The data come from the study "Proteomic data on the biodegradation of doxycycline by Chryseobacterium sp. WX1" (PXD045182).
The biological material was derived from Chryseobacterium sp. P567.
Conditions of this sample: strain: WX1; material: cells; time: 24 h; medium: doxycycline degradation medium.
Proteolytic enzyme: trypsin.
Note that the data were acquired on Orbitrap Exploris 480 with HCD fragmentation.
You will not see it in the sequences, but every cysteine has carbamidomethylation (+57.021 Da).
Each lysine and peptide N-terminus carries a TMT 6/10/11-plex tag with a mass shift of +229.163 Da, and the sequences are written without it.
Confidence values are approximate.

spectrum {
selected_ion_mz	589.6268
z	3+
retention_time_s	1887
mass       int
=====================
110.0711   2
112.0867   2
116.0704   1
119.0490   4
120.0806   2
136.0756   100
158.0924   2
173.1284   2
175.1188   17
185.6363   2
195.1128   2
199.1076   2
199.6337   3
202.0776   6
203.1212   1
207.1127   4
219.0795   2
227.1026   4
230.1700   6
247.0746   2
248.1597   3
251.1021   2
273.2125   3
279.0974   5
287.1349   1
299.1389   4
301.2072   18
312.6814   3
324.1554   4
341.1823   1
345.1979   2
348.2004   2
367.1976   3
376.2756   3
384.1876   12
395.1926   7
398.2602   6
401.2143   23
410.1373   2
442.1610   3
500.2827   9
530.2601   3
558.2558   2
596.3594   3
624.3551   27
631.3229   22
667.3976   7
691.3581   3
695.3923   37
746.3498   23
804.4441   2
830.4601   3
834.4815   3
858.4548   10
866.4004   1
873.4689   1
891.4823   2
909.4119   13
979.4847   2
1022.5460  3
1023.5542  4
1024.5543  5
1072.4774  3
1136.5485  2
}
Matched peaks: y1 +R (175.1188) | y3 +PE (401.2143) | y4 +V (500.2827) | y5 +M (631.3229) | y6 +D (746.3498) | y7 +Y (909.4119) | y8 +Y (1072.4774) | b1 +A (301.2072) | b2 +P (398.2602) | b4 +PE (624.3551) | b5 +A (695.3923) | b6 +Y (858.4548) | b8 +YD (1136.5485) | y1-NH3 (158.0924) | y2-NH3 (287.1349) | y3-NH3 (384.1876) | a1 (273.2125) | a4 (596.3594) | a5 (667.3976) | a6 (830.4601) | internal PP (195.1128) | internal PE-CO (199.1076) | internal DM-CO (219.0795) | internal PE (227.1026) | internal DM (247.0746) | internal YD-CO (251.1021) | internal YD (279.0974) | internal PPE (324.1554) | internal PPEA (395.1926) | internal YDM (410.1373) | internal YYD (442.1610) | internal PPEAY (558.2558) | R-NH3 immonium (112.0867) | Y immonium (136.0756) | intact tag (230.1700)
Assignment: APPEAYYDMVPER
Estimated confidence: very high, 99%
Mods: only the fixed ones
Chemical formula: C77[13C]4H120N17[15N]O24S
Calculated mass: 1765.8548 Da
Mass error: +2.1 ppm
Explained intensity: 83%
Backbone bonds with an ion: 10 of 12
Cleavage: one end was not made by the enzyme